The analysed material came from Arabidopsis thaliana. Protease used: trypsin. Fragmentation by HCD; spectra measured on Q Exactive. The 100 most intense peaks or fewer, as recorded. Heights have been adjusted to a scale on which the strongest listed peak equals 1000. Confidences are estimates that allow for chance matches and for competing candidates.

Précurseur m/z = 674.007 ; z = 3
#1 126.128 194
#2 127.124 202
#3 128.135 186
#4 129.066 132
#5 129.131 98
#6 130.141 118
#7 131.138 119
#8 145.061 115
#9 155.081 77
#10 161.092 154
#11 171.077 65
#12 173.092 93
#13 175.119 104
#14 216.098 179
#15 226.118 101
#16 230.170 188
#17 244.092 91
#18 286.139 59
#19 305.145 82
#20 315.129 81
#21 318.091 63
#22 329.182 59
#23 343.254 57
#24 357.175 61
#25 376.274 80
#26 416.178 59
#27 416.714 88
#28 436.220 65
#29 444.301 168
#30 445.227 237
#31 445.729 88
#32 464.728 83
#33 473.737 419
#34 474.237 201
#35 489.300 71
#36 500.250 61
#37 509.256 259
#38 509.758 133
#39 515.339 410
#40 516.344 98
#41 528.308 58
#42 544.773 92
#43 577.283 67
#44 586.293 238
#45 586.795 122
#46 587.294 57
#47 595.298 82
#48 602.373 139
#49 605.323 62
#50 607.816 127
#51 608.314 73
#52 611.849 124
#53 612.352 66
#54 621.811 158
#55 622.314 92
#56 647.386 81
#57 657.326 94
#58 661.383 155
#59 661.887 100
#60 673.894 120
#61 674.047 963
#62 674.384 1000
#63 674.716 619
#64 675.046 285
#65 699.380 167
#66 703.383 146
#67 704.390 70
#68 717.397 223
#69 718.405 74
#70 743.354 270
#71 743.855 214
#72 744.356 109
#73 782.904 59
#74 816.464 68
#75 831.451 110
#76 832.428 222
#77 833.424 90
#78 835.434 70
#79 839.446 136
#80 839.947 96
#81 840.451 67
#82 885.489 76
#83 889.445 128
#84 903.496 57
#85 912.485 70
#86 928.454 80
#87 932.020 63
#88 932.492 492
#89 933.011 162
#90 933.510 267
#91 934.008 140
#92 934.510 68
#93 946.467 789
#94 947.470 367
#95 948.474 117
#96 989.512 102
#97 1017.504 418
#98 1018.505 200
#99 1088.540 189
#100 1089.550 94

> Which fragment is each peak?
* 161.092 = y2 +AA
* 305.145 = y4 +SG
* 444.301 = b2 +[TMT6plex]-TL
* 515.339 = b3 +A
* 602.373 = b4 +S
* 717.397 = b5 +D
* 832.428 = b6 +D
* 889.445 = b7 +G
* 946.467 = b8 +G
* 1017.504 = b9 +A
* 1088.540 = b10 +A
* 699.380 = b5-H2O
* 928.454 = b8-H2O
* 989.512 = a9
* 216.098 = int SGA
* 244.092 = int AGD
* 286.139 = int GDL
* 315.129 = int AAGD
* 318.091 = int SDD
* 357.175 = int AGDL
* 230.170 = whole tag
* 126.128 = tag reporter
* 127.124 = tag reporter
* 128.135 = tag reporter
* 129.131 = tag reporter
* 130.141 = tag reporter
* 131.138 = tag reporter
* 516.344 = b3 isotope
* 718.405 = b5 isotope
* 947.470 = b8 isotope
* 948.474 = b8 2nd isotope
* 1018.505 = b9 isotope
* 1089.550 = b10 isotope

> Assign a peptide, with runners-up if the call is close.
[TMT6plex]-TLASDDGGAATAAGDLVSGAA [99%]

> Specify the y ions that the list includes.
y2 and y4.

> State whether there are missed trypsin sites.
Zero missed sites.